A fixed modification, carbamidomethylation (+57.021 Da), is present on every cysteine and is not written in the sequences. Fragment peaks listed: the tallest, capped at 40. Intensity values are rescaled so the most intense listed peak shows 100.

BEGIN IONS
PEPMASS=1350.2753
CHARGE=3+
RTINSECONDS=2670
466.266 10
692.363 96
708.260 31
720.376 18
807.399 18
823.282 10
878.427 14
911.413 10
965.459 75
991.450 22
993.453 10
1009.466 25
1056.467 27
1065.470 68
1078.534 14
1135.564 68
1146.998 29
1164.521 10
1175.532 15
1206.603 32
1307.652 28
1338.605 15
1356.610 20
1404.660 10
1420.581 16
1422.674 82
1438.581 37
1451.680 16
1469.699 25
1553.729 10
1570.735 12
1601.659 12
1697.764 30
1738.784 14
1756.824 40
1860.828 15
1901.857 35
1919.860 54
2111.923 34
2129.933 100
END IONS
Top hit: YLGPFSENTPSYLTGEYPGDYGW(diox)DTAGLSADPETFAK
How sure: 85%
Mods: dioxidation on W23
Molecular formula: C184H254N40O64
Calculated monoisotopic mass: 4047.7851 Da
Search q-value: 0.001
Order not fixed by the main ion series: Y1-T9, P10-Y12, G15-E16, P18-D20, G22-W23, P32-E33, T34-K37
Peak assignments:
| m/z | ion |
|---|---|
| 466.266 | y4 |
| 692.363 | y6 |
| 708.260 | int. PGDYGW(diox) |
| 807.399 | y7 |
| 878.427 | y8 |
| 965.459 | y9 |
| 991.450 | b9-H2O |
| 1009.466 | b9 |
| 1056.467 | y20-H2O++ |
| 1065.470 | y20++ |
| 1078.534 | y10 |
| 1135.564 | y11 |
| 1146.998 | y21++ |
| 1175.532 | b11-H2O |
| 1206.603 | y12 |
| 1307.652 | y13 |
| 1338.605 | b12-H2O |
| 1356.610 | b12 |
| 1404.660 | y14-H2O |
| 1422.674 | y14 |
| 1451.680 | b13-H2O |
| 1469.699 | b13 |
| 1553.729 | b14-NH3 |
| 1570.735 | b14 |
| 1697.764 | y16 |
| 1738.784 | b16-H2O |
| 1756.824 | b16 |
| 1860.828 | y17 |
| 1901.857 | b17-H2O |
| 1919.860 | b17 |
| 2111.923 | y20-H2O |
| 2129.933 | y20 |

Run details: The origin of the sample is Arabidopsis thaliana. Digestion protease: trypsin. For these measurements the instrument was Q Exactive.